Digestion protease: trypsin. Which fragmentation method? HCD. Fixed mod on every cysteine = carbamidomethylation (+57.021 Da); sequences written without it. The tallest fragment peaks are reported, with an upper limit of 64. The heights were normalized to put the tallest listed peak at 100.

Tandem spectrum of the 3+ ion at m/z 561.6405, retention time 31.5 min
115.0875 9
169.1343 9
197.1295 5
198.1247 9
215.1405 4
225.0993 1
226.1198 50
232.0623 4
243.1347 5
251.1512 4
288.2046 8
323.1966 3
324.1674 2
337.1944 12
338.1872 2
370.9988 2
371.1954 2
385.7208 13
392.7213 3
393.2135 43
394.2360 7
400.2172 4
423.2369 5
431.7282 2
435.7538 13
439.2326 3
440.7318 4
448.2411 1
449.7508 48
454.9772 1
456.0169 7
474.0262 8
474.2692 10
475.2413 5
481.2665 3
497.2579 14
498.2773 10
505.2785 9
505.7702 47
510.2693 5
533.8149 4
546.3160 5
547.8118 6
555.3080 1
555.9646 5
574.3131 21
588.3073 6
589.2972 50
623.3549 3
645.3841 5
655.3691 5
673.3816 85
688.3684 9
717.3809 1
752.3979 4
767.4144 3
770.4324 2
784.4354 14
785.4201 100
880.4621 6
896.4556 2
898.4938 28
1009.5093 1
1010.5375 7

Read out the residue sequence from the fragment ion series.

Converting the precursor at m/z 561.6405 (3+) to neutral mass gives 1681.900 Da.

y series read C-terminus first; origin at water plus a proton (19.018):
y2 288.2046: +269.1868 = perhaps L/I + R (order unknown)
y(n) 474.2692: +186.0646 = perhaps W, or A + D, or E + G (order unknown)
y(n) 589.2972: +115.0280 = tentatively D
y(n) 688.3684: +99.0712 = V
y(n) 785.4201: +97.0517 = P
y(n) 1010.5375: +225.1174 = perhaps P + Q (order unknown)
Going from the last y ion to the whole peptide (MH+): 672.37 = residues left unassigned

b ladder as read from the N-terminus, with a proton (1.007) as the base:
b2 251.1512: +250.1439 = perhaps H + L/I (order unknown)
b3 338.1872: +87.0360 = S
b4 475.2413: +137.0541 = H
b5 574.3131: +99.0718 = V
b6 673.3816: +99.0685 = V
b7 770.4324: +97.0508 = P
b8 898.4938: +128.0614 = Q

These singly charged ions give only part of the sequence: <gap 250.1439>SHVVPQPV<gap 115.0280><gap 186.0646><gap 269.1868>.

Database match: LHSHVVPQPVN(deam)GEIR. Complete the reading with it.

- LH: calculated 250.143, observed 250.1439
- N(deam): calculated 115.027, observed 115.0280
- GE: calculated 186.064, observed 186.0646
- IR: calculated 269.185, observed 269.1868
Peptide mass: 1681.890 Da (calculated).

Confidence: 0.99
Peak annotations: 169.1343 internal VP-CO; 197.1295 internal VP; 198.1247 internal PQ-CO; 215.1405 internal EI-CO; 225.0993 internal HS; 226.1198 internal PQ; 243.1347 internal EI; 251.1512 b2; 288.2046 y2; 324.1674 internal SHV; 337.1944 b6^2; 338.1872 b3; 385.7208 b7^2; 393.2135 y7^2; 400.2172 y3-NH3; 423.2369 internal SHVV; 448.2411 y8-H2O^2; 449.7508 b8^2; 474.2692 y4; 475.2413 b4; 497.2579 y9-NH3^2; 498.2773 b9^2; 505.7702 y9^2; 546.3160 a5; 547.8118 b10^2; 555.3080 y10^2; 555.9646 parent-NH3^3; 574.3131 b5; 589.2972 y5; 645.3841 a6; 655.3691 b6-H2O; 673.3816 b6; 688.3684 y6; 767.4144 y7-H2O; 770.4324 b7; 785.4201 y7; 896.4556 y8-NH3; 898.4938 b8; 1010.5375 y9